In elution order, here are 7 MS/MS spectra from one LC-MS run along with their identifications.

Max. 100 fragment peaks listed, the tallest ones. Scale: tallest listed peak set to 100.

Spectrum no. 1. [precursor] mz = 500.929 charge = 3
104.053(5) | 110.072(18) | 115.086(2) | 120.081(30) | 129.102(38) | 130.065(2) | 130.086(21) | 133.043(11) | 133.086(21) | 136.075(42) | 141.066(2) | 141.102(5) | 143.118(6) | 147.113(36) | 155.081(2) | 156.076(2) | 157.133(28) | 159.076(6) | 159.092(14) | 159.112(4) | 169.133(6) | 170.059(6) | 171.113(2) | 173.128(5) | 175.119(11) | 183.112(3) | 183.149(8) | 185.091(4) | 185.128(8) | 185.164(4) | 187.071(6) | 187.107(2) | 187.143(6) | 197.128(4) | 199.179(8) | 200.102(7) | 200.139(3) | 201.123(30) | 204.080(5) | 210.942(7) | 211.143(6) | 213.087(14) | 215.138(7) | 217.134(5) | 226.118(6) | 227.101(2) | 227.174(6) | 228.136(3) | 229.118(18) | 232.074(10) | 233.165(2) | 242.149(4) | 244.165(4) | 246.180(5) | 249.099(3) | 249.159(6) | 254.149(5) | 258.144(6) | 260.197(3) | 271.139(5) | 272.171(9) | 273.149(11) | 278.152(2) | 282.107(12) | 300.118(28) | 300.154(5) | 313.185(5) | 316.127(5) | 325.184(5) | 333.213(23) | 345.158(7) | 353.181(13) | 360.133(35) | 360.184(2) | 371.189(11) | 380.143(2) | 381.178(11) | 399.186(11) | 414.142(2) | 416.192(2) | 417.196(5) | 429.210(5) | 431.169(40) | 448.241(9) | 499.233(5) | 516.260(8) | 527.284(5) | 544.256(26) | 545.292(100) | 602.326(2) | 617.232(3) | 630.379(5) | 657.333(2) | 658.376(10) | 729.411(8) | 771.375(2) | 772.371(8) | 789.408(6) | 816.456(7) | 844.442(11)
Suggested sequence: C[Carbamidomethyl]AQALIDAIPDSVK, probability 0.99
PTMs: carbamidomethylation on C1
Chemical formula: C64H109N17O22S
Peptide ends: one end was not made by the enzyme
Order not shown by the fragments: C1-A2
Assignments:
129.102	y1-H2O
130.086	y1-NH3
133.043	a1
147.113	y1
204.080	a2
232.074	b2
246.180	y2
271.139	int AQA
273.149	y5^2+
282.107	int PDS-H2O
300.118	int PDS
300.154	int IDA
313.185	int QAL
333.213	y3
360.133	b3
399.186	int PDSV
414.142	b4-NH3
431.169	b4
448.241	y4
516.260	a5
527.284	y5-H2O
544.256	b5
545.292	y5
657.333	b6
658.376	y6
729.411	y7
772.371	b7
844.442	y8

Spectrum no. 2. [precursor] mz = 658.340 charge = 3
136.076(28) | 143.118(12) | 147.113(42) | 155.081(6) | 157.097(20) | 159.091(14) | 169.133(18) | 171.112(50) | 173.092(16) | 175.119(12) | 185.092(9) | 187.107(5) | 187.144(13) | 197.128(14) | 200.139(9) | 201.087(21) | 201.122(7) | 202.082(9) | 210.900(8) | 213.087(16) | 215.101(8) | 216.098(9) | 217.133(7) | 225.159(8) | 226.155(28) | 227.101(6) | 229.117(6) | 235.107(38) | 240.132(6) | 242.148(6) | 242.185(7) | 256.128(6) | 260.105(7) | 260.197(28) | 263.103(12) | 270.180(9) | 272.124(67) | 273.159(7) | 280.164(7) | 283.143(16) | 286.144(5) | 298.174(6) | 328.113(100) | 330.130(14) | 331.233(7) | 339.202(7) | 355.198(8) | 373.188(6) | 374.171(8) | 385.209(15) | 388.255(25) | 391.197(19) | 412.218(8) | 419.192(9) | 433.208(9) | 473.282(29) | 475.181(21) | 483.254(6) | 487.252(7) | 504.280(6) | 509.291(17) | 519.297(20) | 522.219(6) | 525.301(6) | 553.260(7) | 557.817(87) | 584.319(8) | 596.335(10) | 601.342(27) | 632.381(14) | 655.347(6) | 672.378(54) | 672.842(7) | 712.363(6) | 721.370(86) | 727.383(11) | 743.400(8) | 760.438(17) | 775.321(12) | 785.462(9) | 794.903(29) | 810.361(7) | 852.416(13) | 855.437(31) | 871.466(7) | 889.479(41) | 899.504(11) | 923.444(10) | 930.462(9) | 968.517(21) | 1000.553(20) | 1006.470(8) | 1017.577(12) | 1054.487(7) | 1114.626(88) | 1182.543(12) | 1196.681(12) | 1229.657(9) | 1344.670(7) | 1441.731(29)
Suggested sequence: AEEMSNIPVTNIAQGLAGR isolated at M+2, probability 0.90
PTMs: none
Chemical formula: C82H139N25O29S
Order not shown by the fragments: A1-E2, M4-I7, P8-V9, G15-G18
Assignments:
173.092	a2
175.119	y1
201.087	b2
330.130	b3
473.282	y5
584.319	y6-NH3
601.342	y6
655.347	y7-NH3
672.378	y7
785.462	y8
899.504	y9
1000.553	y10
1054.487	b10-H2O
1196.681	y12

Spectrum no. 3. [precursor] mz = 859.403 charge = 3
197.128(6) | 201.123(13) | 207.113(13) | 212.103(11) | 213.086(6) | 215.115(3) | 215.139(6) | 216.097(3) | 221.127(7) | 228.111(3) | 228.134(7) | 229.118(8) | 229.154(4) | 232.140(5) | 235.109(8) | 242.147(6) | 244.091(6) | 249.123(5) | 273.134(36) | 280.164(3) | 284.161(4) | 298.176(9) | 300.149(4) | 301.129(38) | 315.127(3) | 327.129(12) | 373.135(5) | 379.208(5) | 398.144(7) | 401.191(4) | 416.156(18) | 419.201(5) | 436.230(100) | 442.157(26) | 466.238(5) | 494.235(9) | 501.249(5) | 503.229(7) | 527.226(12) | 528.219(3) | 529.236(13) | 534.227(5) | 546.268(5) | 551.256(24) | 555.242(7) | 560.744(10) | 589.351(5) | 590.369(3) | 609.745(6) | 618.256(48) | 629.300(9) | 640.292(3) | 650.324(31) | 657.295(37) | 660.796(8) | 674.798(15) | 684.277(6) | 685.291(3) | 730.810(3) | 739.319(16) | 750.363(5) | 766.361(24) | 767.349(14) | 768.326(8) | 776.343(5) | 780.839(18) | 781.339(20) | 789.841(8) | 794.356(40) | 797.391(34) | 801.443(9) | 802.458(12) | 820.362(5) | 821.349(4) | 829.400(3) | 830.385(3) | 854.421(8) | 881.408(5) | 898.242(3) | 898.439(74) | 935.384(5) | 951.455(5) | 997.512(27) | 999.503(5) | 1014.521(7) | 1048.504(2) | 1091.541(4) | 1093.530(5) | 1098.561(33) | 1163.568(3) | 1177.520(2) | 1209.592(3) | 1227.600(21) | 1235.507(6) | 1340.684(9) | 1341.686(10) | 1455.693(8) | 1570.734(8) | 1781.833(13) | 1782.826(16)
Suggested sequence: HYDIQHPNDDLETVTFVDGFGR isolated at M+1, probability 0.99
PTMs: none
Chemical formula: C114H163N31O38
Order not shown by the fragments: H1-Y2, P7-N8, G21-R22
Assignments:
201.123	int TV
212.103	int PN
215.115	y2-NH3
221.127	int TF-CO
229.118	int DI
232.140	y2
242.147	int IQ
249.123	int TF
273.134	a2
301.129	b2
327.129	int PND
379.208	y3
398.144	b3-H2O
416.156	b3
419.201	y4-NH3
436.230	y4
442.157	int PNDD
494.235	int DIQH
503.229	b8^2+
529.236	b4
534.227	y5-NH3
551.256	y5
555.242	int PNDDL
560.744	b9^2+
609.745	b10-NH3^2+
618.256	b10^2+
629.300	a5
650.324	y6
657.295	b5
674.798	b11^2+
684.277	int PNDDLE
730.810	b12-NH3^2+
739.319	b12^2+
766.361	a6
776.343	b6-H2O
780.839	b13-H2O^2+
781.339	b13-H2O^2+ M+1
789.841	b13^2+
794.356	b6
797.391	y7
881.408	y8-NH3
898.439	y8
997.512	y9
1098.561	y10
1209.592	y11-H2O
1227.600	y11
1235.507	b10
1340.684	y12
1341.686	y12 M+1
1570.734	y14
1781.833	y16
1782.826	y16 M+1

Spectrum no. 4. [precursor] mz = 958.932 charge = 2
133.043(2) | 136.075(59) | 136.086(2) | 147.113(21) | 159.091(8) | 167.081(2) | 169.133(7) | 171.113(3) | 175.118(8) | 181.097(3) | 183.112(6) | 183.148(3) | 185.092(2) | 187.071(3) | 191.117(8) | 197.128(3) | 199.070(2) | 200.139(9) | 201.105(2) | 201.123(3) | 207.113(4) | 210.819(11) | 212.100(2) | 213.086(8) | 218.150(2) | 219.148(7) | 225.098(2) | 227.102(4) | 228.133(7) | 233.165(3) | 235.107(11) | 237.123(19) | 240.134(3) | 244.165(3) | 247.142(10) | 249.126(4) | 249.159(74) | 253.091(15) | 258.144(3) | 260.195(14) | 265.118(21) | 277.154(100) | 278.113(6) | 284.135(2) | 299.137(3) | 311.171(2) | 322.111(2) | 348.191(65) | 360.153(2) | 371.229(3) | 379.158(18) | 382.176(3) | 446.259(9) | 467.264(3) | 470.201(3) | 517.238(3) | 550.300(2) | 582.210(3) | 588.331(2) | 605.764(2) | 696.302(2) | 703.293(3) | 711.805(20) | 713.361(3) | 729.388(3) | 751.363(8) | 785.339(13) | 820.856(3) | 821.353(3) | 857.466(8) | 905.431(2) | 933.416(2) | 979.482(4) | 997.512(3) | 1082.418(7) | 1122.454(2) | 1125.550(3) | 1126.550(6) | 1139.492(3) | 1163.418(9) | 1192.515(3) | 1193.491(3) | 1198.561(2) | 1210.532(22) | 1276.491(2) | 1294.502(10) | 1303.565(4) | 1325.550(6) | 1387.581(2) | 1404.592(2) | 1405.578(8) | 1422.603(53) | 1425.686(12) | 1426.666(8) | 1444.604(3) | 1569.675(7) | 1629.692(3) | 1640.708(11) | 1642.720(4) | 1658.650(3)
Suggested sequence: IYAFPDANNC[Carbamidomethyl]PWGELK plus a sodium ion in place of a proton (+21.982 Da), site not determined, probability 0.90
Assignments:
133.043	immonium C(cam)
136.075	immonium Y
147.113	y1
159.091	immonium W
185.092	int PD-CO
187.071	int DA
207.113	int YA-CO
213.086	int PD
235.107	int YA
249.159	a2
260.195	y2
277.154	b2
348.191	b3
360.153	int FPD
382.176	int YAF
605.764	y10^2+
703.293	y12-NH3^2+
711.805	y12^2+
751.363	y6
785.339	y13^2+
820.856	y14^2+
821.353	y14^2+ M+1
1122.454	y9-NH3
1139.492	y9
1192.515	y10-H2O
1193.491	y10-NH3
1210.532	y10
1325.550	y11
1404.592	y12-H2O
1405.578	y12-NH3
1422.603	y12
1569.675	y13
1640.708	y14

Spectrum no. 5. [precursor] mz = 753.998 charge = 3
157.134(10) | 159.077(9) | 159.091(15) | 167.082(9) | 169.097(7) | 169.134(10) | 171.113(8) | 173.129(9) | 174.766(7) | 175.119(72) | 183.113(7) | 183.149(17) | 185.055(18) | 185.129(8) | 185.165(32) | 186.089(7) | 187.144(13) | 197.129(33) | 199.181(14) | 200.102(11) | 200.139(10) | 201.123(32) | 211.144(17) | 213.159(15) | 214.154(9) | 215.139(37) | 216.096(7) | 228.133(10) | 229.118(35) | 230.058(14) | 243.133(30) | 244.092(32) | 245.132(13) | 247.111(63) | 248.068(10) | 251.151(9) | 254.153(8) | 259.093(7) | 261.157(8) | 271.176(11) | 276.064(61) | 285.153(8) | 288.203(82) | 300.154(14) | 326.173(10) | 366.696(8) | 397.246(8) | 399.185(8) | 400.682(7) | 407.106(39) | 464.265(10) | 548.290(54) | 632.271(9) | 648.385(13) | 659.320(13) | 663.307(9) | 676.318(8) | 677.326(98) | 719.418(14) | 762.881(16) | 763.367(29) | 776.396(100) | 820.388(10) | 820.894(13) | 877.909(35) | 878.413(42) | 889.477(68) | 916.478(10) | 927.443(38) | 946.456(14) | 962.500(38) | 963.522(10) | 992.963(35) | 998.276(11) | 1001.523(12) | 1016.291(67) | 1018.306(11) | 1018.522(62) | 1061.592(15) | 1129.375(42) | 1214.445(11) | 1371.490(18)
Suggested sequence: C[Carbamidomethyl]DMVDDEELLELVEMEIR, carrying a sodium ion in place of a proton (+21.982 Da) at an undetermined site, probability 0.90
Assignments:
175.119	y1
185.165	int LV-CO
201.123	int VE-CO
213.159	int LV
215.139	int EL-CO
229.118	int VE
243.133	int EL
248.068	a2
271.176	y2-NH3
276.064	b2
288.203	y2
407.106	b3
548.290	y4
659.320	y5-H2O
677.326	y5
762.881	y12^2+
776.396	y6
820.388	y13^2+
820.894	y13^2+ M+1
877.909	y14^2+
878.413	y14^2+ M+1
889.477	y7
927.443	y15^2+
992.963	y16^2+
998.276	b8-H2O
1016.291	b8
1018.522	y8
1129.375	b9
1371.490	b11

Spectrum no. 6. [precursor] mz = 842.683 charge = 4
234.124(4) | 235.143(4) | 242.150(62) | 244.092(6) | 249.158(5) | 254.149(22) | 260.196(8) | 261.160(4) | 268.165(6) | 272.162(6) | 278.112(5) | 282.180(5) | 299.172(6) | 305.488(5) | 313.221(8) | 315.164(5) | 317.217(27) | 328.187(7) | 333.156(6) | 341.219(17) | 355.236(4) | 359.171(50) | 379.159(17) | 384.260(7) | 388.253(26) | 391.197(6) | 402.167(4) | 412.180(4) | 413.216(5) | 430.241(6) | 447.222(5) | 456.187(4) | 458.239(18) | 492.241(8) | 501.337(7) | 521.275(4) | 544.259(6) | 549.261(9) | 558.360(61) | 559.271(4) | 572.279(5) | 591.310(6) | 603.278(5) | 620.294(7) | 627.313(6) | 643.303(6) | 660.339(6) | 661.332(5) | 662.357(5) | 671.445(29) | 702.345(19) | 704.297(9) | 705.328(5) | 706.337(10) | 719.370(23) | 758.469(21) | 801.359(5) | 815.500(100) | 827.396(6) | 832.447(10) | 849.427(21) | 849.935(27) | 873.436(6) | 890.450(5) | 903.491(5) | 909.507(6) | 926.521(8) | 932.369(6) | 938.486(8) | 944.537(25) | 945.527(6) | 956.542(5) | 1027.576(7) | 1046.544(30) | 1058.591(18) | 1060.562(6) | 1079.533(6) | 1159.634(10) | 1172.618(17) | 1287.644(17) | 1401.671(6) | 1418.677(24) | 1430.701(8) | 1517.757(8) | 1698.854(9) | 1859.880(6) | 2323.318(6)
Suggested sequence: AVAVTNYIVDLFANPNFVMDNNEGSLGLAGLK isolated at M+1, probability 0.98
PTMs: none
Chemical formula: C151H236N38O47S
Order not shown by the fragments: A1-A3, T5-Y7, V9-D10, F12-N14, P15-F17, L31-K32
Assignments:
242.150	b3
244.092	int NE
254.149	int AVT-H2O
260.196	y2
261.160	int LF
272.162	int AVT
278.112	int NY
299.172	int GLAG
313.221	a4
315.164	int VTN
317.217	y3
328.187	int IVD
333.156	int FAN
341.219	b4
359.171	int PNF
379.159	int TNY
388.253	y4
391.197	int NYI
447.222	int DLFA
458.239	int PNFV
492.241	int TNYI
501.337	y5
521.275	y11-NH3^2+
558.360	y6
671.445	y7
702.345	b7-NH3
719.370	b7
758.469	y8
815.500	y9
832.447	b8
926.521	y10-H2O
938.486	y18^2+
944.537	y10
1046.544	b10
1058.591	y11
1159.634	b11
1172.618	y12
1287.644	y13
1401.671	y14-NH3
1418.677	y14
1517.757	y15

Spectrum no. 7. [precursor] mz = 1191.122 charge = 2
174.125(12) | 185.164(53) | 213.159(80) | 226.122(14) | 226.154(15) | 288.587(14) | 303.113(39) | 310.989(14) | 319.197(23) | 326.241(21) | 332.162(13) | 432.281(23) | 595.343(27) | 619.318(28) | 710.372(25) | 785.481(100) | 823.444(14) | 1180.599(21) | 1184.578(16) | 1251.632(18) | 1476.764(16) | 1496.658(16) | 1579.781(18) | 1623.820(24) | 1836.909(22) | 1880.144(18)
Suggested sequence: VIIAM[Oxidation]GSINDVAEEVIDYLTAK isolated at M+1, probability 0.99
PTMs: oxidation on M5
Chemical formula: C105H174N24O36S
Order not shown by the fragments: V1-I2, A4-M5, G6-I8, N9-V11, E13-V15, T20-K22
Assignments:
185.164	a2
213.159	b2
319.197	y3
326.241	b3
332.162	int IAM[Oxidation]
432.281	y4
595.343	y5
710.372	y6
823.444	y7
1180.599	y10
1251.632	y11
1579.781	y14
1836.909	y17

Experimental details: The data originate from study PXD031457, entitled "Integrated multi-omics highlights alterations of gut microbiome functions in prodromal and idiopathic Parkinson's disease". Sample details: organism: human gut metagenome; material: feces. The sample was digested using trypsin. Instrument for these spectra: Q Exactive HF.